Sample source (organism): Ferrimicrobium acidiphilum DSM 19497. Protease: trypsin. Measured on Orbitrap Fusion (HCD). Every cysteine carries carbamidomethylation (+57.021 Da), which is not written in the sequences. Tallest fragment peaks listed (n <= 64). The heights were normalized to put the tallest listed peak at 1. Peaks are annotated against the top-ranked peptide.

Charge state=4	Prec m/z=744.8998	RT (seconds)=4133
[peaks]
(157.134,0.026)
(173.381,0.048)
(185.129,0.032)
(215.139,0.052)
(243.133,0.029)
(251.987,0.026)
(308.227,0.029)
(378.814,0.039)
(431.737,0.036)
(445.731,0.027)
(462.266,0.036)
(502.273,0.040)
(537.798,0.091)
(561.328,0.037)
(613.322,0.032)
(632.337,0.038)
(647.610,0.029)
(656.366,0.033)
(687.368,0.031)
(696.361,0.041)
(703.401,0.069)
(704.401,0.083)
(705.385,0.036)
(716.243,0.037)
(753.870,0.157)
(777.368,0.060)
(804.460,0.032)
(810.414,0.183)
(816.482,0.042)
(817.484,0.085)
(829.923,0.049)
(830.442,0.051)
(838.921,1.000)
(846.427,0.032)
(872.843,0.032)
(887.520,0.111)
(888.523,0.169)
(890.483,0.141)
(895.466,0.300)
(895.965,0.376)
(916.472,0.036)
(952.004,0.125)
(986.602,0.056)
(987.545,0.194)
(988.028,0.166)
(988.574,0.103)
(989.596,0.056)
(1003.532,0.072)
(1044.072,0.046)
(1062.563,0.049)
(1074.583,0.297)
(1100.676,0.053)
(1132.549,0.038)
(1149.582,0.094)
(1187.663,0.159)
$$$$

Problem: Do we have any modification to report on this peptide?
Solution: Nope.

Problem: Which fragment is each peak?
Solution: {"y4": 462.266, "y5": 561.328, "y7": 804.460, "y9": 1062.563, "y10": 1149.582, "y12++": 696.361, "y13++": 753.870, "y14++": 810.414, "y15++": 838.921, "y16++": 895.466, "y17++": 952.004, "y19++": 1044.072, "b6": 777.368, "b7++": 445.731, "b8": 1003.532, "b8++": 502.273, "b9": 1074.583, "b9++": 537.798, "b10": 1187.663, "y8-NH3": 916.472, "y10-NH3": 1132.549, "y15-H2O++": 829.923, "internal-IA-CO": 157.134, "internal-IA": 185.129, "internal-EL-CO": 215.139, "internal-EL": 243.133, "y16++ M+1": 895.965}

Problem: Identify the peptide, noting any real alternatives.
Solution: YKELQDIIAILGLDELSEEDKVTVSR - 99%